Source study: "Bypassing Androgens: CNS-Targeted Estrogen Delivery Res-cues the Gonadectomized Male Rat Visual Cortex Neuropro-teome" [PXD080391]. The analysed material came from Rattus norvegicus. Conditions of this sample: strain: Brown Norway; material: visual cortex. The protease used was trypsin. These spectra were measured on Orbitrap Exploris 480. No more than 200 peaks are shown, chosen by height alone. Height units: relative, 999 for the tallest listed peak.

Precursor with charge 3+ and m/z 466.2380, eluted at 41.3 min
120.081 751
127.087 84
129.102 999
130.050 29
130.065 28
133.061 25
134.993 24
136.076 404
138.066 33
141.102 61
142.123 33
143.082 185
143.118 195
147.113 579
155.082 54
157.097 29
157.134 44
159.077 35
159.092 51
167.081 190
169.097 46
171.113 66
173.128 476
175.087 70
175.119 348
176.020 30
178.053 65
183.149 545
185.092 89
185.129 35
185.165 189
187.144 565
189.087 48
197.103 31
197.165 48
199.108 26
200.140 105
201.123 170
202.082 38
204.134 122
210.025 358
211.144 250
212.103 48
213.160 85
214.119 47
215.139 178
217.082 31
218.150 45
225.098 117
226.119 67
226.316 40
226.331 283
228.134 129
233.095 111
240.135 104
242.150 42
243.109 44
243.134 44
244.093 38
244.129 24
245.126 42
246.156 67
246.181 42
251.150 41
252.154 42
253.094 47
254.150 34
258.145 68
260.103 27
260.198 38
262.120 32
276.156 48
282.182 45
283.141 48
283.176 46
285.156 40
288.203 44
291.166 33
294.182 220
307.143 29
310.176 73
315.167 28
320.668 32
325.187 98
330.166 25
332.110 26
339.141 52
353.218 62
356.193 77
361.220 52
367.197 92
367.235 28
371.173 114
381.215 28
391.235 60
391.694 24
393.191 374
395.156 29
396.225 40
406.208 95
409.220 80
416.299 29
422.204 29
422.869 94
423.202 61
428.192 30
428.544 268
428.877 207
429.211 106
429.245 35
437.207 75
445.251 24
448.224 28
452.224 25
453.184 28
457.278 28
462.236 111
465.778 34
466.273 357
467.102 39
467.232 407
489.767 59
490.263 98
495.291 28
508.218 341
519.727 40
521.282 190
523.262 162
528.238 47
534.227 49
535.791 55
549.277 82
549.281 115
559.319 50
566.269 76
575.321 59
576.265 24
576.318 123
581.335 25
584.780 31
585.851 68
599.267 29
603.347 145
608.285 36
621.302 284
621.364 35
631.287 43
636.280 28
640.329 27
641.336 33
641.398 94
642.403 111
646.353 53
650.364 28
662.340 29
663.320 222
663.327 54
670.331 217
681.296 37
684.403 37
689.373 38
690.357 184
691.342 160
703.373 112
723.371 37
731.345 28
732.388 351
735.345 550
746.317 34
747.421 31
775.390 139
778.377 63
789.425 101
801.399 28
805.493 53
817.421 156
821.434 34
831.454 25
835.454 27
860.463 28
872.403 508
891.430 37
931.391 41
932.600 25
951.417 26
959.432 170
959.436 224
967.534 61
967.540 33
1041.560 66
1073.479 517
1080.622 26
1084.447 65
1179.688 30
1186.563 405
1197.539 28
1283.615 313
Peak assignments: y1 (175.12); a2 (183.15); b2 (211.14); y2-NH3 (245.13); LNS internal (315.17); PLN internal (325.19); NSH internal (339.14); y3 (393.19); y7-NH3++ (428.19); y11+++ (428.54); y11+++ isotope (428.88); y11+++ 2nd isotope (429.21); b8++ (445.25); LNSH internal (452.22); NSHN internal (453.18); y4 (508.22); y9-H2O++ (528.24); PLNSH internal (549.28); y10-H2O++ (584.78); y5 (621.30); PLNSHN internal (663.32); y6 (735.35); y7 (872.40); y8 (959.44); y9 (1073.48); y10 (1186.56); y11 (1283.62)
Likeliest peptide: IPLNSHNLDMSR
Posterior probability: 0.99
Mods: none; Chemical formula: C58H97N19O19S; Calculated monoisotopic mass: 1395.6929 Da; Error: -0.5 ppm; Intensity explained: 28%; Cleavages seen: 10 of 11; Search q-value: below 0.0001; Protein: Ermin (Ermn, Q5RJL0); Measured neutral mass: 1395.692 Da; Stretches of unproven order: M10-S11
Probable co-eluting peptide: LNQLWEK (2+, m/z 465.76): y1 (147.11); b2 (228.13); y2 (276.16); b3 (356.19); y3 (462.24); y4 (575.32); y5 (703.37); y6 (817.42)